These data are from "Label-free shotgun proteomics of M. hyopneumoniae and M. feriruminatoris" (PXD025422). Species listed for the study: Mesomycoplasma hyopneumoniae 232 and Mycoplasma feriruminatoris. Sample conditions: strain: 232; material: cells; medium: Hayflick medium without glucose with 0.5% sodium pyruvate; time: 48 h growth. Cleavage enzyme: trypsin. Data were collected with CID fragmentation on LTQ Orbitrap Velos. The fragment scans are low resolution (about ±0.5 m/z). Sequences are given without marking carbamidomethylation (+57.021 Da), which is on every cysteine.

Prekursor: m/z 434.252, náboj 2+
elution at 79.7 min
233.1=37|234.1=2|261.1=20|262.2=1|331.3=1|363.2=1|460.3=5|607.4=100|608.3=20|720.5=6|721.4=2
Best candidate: FLFEIAK
Confidence: 99%
Calculated mass: 866.4902 Da
Intensity explained: 98%
Bonds covered: 5 of 6
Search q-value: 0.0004
Protein: Cof-type HAD-IIB family hydrolase (mhp483, Q600H2)
Taxon: Mesomycoplasma hyopneumoniae
Fragment assignments:
ion	m/z
y3 +IAK	331.3
y4 +E	460.3
y5 +F	607.4
y6 +L	720.5
b2 +FL	261.1
b6	721.4
a2	233.1
y5 M+1	608.3